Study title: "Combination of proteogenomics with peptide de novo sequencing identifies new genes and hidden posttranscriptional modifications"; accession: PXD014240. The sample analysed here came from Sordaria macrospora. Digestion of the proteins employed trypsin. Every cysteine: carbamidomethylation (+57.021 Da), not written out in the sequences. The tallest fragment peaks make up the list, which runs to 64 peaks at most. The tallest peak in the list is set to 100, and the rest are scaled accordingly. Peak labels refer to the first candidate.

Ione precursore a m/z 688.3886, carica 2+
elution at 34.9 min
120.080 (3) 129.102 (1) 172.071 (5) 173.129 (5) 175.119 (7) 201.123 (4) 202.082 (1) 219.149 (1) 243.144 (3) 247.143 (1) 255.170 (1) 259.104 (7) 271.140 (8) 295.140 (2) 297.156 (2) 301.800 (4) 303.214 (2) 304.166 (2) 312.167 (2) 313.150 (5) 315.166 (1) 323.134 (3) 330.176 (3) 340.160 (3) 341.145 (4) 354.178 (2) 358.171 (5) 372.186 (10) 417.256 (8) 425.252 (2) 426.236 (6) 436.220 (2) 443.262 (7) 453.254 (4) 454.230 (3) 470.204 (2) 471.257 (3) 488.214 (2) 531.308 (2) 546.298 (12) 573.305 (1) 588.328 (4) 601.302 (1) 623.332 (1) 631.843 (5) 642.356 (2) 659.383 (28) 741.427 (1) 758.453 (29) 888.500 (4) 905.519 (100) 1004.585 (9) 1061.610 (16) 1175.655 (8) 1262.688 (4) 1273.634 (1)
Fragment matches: y1 = 175.119, y2 = 303.214, y3 = 417.256, y4 = 546.298, y5 = 659.383, y6 = 758.453, y7 = 905.519, y8 = 1004.585, y9 = 1061.610, y9++ = 531.308, y10 = 1175.655, y10++ = 588.328, y11 = 1262.688, y11++ = 631.843, b2 = 201.123, b3 = 315.166, b4 = 372.186, b5 = 471.257, y5-NH3 = 642.356, y6-NH3 = 741.427, y7-NH3 = 888.500, y11-NH3++ = 623.332, b3-H2O = 297.156, b4-H2O = 354.178, b5-NH3 = 454.230, b6-NH3 = 601.302, a2 = 173.129, a5 = 443.262, NG internal = 172.071, SN internal = 202.082, VF-CO internal = 219.149, NK internal = 243.144, VF internal = 247.143, SNG internal = 259.104, NGV internal = 271.140, GVF internal = 304.166, SNGV internal = 358.171, imm(F) = 120.080
Candidate: LSNGVFVLENKR - 0.99
Chemical formula: C61H102N18O18; Calculated monoisotopic mass: 1374.7619 Da; Matched intensity: 87%; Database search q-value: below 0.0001; Neutral mass: 1374.763 Da; Stretches of unproven order: none